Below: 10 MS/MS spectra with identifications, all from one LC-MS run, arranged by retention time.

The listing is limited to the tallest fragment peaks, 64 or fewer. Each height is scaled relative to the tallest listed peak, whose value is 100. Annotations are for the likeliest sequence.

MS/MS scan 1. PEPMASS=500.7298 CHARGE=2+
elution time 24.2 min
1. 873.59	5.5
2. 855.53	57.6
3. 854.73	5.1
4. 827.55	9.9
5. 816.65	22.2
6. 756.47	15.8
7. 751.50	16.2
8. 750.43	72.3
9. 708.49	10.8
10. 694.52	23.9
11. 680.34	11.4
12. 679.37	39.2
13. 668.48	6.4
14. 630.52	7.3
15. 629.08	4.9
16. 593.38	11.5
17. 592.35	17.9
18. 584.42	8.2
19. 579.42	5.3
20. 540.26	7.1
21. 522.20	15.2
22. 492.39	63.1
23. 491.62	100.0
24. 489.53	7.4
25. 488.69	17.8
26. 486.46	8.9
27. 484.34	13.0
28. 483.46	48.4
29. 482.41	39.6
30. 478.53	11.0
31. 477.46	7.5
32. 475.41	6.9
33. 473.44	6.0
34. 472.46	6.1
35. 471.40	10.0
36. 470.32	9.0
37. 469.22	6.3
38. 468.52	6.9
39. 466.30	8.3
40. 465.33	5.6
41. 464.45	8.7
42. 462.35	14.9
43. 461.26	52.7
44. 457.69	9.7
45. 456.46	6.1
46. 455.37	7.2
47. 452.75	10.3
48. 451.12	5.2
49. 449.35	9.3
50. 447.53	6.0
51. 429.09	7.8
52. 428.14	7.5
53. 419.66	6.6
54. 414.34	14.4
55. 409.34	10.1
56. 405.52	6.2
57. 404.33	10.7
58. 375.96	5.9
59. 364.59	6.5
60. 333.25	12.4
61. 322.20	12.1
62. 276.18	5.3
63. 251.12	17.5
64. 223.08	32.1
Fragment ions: a2 223.08, b2 251.12, y2 276.18, b3 322.20, y3 333.25, y4 404.33, b4 409.34, y5 461.26, y5 M+1 462.35, precursor-H2O++ 491.62, b5-H2O 522.20, b5 540.26, b6-H2O 579.42, y6 592.35, y7 679.37, y7 M+1 680.34, y8 750.43, y8 M+1 751.50
Sequence: SYASMGAGTR
Probability: 0.99

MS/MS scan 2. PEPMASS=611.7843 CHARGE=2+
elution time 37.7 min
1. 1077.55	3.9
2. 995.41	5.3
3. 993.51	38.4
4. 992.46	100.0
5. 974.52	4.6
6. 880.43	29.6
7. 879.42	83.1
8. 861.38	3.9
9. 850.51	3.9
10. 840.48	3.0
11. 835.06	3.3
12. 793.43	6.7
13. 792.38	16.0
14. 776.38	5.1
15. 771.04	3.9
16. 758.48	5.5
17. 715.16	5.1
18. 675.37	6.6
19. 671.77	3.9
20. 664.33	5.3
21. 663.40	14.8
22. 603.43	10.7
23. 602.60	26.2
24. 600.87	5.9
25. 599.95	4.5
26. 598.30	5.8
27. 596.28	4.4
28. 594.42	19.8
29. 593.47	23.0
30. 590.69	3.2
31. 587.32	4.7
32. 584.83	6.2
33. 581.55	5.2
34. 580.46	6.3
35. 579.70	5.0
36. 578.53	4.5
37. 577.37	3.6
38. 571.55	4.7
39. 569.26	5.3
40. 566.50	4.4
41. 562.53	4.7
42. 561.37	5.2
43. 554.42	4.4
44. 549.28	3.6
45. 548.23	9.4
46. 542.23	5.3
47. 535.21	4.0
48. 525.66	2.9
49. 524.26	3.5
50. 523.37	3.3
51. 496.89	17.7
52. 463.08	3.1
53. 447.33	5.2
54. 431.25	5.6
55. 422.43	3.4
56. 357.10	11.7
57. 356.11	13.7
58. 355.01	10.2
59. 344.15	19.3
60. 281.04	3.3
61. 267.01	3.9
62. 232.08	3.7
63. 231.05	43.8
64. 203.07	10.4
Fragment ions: a2 203.07, b2 231.05, b3 344.15, b4 431.25, y3 447.33, y8++ 496.89, b5-H2O 542.23, y4 548.23, y4 M+1 549.28, precursor-H2O++ 602.60, y5 663.40, y5 M+1 664.33, b6 675.37, b7-H2O 758.48, b7 776.38, y6 792.38, y6 M+1 793.43, y7-H2O 861.38, y7 879.42, y7 M+1 880.43, y8-H2O 974.52, y8 992.46, y8 M+1 993.51
Sequence: TEISEDTWNK
Probability: 0.99

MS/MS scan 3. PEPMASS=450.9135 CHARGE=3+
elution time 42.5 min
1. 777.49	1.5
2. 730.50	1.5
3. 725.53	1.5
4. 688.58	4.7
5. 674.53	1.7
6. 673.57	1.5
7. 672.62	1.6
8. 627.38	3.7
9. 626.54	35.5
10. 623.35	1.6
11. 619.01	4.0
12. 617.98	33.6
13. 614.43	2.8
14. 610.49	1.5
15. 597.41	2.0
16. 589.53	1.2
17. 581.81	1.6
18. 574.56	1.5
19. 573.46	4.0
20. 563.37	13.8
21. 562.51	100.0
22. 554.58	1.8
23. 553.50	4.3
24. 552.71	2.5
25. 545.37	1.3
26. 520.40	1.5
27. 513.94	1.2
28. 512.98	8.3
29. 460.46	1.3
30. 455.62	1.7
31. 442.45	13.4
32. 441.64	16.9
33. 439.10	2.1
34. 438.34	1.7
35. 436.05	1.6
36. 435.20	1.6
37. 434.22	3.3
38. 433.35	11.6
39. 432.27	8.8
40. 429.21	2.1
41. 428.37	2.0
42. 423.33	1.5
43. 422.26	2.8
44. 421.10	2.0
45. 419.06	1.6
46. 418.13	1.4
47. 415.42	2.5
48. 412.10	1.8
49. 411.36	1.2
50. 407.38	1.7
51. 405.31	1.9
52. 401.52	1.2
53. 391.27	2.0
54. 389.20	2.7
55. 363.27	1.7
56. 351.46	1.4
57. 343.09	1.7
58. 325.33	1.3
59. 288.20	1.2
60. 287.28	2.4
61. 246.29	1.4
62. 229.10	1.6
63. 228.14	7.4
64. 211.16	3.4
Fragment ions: b2-NH3 211.16, b2 228.14, y3-H2O 287.28, b8-H2O++ 433.35, y9++ 512.98, y10-H2O++ 553.50, y10++ 562.51, y5 597.41, y11++ or b6 626.54
Sequence: VQVDALKEYASK
Probability: 0.90

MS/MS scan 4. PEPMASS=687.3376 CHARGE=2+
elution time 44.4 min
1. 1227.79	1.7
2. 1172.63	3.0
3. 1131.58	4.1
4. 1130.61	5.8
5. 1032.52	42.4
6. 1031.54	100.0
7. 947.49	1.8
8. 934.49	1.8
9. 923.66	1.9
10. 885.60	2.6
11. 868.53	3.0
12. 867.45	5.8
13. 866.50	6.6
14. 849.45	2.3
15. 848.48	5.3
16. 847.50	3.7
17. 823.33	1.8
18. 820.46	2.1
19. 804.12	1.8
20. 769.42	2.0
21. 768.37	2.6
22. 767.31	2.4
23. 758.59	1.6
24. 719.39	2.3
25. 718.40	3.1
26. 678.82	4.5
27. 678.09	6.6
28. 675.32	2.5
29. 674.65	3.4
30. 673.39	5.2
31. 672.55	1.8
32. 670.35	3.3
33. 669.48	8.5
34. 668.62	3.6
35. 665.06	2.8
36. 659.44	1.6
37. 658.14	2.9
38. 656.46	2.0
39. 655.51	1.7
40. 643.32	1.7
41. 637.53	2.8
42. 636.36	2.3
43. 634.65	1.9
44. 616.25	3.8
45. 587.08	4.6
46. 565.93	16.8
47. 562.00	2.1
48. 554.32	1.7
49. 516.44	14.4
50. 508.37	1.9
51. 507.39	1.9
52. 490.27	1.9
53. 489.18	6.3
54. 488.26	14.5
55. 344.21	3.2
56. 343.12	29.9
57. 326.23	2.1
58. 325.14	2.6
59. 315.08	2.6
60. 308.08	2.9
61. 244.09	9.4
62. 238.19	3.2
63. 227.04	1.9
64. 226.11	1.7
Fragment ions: b2-H2O 226.11, b2-NH3 227.04, b2 244.09, a3 315.08, b3-H2O 325.14, b3 343.12, y10++ 516.44, y11++ 565.93, y6 616.25, y8 820.46, y10 1031.54, y10 M+1 1032.52, y11 1130.61, y11 M+1 1131.58
Sequence: NEVPNFGPGDTVK
Probability: 0.99

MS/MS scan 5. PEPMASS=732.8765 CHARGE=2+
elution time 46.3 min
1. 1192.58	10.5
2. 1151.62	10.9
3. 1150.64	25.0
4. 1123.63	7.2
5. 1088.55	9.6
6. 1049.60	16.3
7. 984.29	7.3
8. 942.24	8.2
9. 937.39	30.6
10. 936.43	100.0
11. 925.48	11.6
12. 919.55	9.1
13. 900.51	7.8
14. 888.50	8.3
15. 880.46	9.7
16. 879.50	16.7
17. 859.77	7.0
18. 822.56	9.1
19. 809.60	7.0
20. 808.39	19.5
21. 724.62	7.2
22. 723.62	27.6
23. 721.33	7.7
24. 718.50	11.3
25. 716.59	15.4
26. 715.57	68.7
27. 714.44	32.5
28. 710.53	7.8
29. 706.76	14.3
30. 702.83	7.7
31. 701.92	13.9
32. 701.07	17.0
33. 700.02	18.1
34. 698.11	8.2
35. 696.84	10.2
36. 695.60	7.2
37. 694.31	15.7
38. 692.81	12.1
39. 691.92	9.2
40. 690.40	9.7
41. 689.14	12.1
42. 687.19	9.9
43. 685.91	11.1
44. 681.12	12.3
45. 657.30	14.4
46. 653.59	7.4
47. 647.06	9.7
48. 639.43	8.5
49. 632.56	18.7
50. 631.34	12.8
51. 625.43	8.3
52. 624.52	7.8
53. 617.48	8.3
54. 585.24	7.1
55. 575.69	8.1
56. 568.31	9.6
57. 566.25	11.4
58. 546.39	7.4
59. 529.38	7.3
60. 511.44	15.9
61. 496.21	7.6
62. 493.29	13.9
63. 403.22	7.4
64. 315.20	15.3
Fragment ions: b3 315.20, y3 403.22, b5-H2O 511.44, b5 529.38, y4 566.25, b6-H2O 568.31, y11++ 632.56, b7-H2O 639.43, b7 657.30, y5 694.31, y6 808.39, y7 879.50, y7 M+1 880.46, y8 936.43, y8 M+1 937.39, y9 1049.60, y10 1150.64, y10 M+1 1151.62
Sequence: NSITIGANQYEVR
Probability: 0.99

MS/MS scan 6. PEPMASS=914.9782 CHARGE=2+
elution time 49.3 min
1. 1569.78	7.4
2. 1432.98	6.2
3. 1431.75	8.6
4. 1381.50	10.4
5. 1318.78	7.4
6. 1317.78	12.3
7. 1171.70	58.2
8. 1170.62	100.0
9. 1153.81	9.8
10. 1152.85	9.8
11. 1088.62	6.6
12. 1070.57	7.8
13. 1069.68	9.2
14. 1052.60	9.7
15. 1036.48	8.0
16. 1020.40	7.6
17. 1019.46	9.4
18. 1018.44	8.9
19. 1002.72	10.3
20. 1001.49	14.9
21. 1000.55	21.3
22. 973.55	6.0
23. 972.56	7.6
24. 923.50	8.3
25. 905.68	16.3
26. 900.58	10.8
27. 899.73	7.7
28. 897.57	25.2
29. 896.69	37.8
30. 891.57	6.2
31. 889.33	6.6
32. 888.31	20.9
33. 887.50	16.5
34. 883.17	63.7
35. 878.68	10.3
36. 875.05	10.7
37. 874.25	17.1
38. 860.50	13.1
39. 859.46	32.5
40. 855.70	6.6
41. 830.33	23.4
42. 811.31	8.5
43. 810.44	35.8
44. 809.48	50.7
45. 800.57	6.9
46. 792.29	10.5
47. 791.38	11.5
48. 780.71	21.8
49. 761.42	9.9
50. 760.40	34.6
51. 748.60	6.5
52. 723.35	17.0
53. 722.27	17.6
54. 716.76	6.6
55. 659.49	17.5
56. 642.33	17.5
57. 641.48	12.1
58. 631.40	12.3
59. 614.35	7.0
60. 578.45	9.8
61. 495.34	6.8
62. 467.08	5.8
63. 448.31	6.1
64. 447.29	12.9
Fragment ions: b6-NH3 495.34, y5-NH3 614.35, y5 631.40, b7-H2O 641.48, b7-NH3 642.33, b7 or y11++ 659.49, y6 760.40, y6 M+1 761.42, y14++ 780.71, y7 859.46, y7 M+1 860.50, y8 972.56, y8 M+1 973.55, b11-NH3 1052.60, b11 1069.68, b11 M+1 1070.57, y10 1170.62, y10 M+1 1171.70, y11 1317.78, y11 M+1 1318.78, y12 1431.75, b15 1569.78
Sequence: LGVGANM[Oxidation]PTLVENQELK
Probability: 0.99

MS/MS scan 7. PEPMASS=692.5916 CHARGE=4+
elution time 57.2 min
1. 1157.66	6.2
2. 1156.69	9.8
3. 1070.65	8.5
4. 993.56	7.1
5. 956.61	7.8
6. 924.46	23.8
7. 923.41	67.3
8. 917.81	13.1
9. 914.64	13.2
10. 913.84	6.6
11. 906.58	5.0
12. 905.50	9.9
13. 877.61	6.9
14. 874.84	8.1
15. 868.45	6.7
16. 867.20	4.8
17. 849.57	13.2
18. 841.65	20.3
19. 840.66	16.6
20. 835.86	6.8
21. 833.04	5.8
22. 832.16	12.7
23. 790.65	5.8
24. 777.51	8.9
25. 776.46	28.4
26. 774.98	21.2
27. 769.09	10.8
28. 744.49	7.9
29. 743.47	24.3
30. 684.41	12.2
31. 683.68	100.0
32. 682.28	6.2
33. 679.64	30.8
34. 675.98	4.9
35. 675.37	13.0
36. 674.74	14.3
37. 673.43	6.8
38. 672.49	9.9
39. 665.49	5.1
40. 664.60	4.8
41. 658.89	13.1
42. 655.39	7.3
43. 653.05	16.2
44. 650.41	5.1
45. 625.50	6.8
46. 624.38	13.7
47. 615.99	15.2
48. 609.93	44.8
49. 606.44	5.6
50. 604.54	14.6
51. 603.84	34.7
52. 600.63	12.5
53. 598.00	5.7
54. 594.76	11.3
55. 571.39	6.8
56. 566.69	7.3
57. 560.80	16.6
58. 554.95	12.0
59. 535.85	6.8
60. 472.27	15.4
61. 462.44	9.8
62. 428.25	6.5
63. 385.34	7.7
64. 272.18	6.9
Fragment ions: b4-H2O 428.25, y8++ 462.44, y9++ 535.85, b16+++ 615.99, b6 682.28, y20+++ 774.98, y7 776.46, y7 M+1 777.51, b22+++ 841.65, b15++ 849.57, y8-H2O 905.50, y8-H2O M+1 906.58, y8 923.41, y8 M+1 924.46, b9-NH3 993.56, y9 1070.65
Sequence: QTTDVHVTKVDEENTFFSSNEIVK
Probability: 0.90

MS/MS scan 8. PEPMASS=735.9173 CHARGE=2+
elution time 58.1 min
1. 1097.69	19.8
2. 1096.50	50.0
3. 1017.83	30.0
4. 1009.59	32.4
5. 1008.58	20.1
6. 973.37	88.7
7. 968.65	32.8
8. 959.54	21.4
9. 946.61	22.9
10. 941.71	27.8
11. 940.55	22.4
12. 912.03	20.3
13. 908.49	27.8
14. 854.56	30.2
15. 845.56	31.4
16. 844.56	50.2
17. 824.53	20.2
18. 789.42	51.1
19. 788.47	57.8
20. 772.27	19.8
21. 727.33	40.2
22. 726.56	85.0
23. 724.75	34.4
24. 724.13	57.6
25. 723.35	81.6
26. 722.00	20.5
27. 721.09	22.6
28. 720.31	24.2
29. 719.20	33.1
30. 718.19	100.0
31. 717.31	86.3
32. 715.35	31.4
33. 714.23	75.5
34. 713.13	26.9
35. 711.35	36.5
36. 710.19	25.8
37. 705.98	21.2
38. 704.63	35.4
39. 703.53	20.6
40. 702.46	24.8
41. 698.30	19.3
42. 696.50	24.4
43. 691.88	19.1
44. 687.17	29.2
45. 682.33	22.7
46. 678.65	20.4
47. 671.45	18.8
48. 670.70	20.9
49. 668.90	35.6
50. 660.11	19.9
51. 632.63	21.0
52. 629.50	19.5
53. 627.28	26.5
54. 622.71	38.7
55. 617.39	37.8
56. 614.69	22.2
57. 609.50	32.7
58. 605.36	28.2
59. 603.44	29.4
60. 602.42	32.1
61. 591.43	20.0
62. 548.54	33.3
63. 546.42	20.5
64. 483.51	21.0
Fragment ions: b6-H2O 609.50, y6 617.39, b6 627.28, y8 844.56, y8 M+1 845.56, b8 854.56, b9 941.71, y9 973.37
Sequence: ILSALELNSNGALR
Probability: 0.90

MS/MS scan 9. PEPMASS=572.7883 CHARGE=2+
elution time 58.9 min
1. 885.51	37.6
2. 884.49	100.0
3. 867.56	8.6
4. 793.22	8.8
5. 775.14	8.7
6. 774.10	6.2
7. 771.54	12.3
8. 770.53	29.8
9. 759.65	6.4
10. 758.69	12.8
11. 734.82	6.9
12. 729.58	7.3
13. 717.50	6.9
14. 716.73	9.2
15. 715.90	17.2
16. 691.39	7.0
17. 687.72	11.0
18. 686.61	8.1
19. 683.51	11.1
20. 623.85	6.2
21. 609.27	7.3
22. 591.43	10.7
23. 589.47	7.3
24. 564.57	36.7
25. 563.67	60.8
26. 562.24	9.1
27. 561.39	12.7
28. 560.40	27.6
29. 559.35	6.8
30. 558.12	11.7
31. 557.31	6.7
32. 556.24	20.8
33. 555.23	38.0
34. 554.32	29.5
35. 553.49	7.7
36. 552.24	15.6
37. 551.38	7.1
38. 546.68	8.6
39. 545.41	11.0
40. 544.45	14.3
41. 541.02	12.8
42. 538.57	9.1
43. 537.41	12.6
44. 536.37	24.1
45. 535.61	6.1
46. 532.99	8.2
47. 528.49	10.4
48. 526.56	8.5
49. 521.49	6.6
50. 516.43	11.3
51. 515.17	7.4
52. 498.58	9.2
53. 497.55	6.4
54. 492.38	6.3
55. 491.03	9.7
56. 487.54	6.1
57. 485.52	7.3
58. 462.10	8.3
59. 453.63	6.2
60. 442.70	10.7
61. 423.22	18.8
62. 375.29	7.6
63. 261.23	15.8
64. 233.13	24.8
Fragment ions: b2 261.23, b3 375.29, y3 423.22, y8++ 516.43, y4 536.37, precursor-H2O++ 563.67, b5-H2O 591.43, b5 609.27, y5 683.51, y6 770.53, y6 M+1 771.54, y7 884.49, y7 M+1 885.51
Sequence: LFNSFLM[Oxidation]EK
Probability: 0.99

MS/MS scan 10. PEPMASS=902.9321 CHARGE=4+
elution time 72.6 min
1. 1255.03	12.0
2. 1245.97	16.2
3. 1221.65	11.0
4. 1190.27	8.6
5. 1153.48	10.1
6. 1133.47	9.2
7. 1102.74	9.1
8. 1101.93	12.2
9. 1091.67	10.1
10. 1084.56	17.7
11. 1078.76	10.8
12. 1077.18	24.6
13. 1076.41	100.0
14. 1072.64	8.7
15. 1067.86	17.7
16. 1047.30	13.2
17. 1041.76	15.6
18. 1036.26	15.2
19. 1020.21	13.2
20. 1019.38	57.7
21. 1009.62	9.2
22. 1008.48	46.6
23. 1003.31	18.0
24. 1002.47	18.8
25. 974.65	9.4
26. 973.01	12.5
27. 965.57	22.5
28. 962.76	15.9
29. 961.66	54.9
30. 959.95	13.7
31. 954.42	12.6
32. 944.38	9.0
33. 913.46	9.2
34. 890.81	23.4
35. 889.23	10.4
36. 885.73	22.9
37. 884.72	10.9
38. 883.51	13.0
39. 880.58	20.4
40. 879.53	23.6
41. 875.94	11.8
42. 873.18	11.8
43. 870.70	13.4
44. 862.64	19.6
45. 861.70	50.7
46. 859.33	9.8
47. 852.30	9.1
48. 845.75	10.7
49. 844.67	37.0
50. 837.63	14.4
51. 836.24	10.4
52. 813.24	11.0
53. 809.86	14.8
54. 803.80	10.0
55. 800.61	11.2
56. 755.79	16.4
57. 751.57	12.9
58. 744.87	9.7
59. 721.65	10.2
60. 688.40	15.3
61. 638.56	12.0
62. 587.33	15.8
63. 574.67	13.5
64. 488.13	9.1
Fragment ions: b4 or y4 488.13, b5 587.33, b14++ or b7 844.67, y15++ 861.70, b16++ 944.38, y17++ 961.66, y26+++ 1008.48, y18++ 1019.38, y19++ 1076.41
Sequence: DNEEVEQEEENLNDISPDIILDKPVENNQVK
Probability: 0.90

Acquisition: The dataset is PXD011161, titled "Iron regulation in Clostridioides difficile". The biological source of the sample is Clostridioides difficile 050-P50-2011. Sample details: material: cells (cytoplasmic proteome); genotype: wild type; treatment: low iron; dose: 0.2 µM iron; time: exponential growth phase; medium: Clostridium difficile minimal medium (CDMM). The enzyme used for digestion was trypsin. The mass spectrometer used was LTQ Orbitrap Elite, with CID as the fragmentation method. MS2 resolution: low (0.5 m/z tolerance).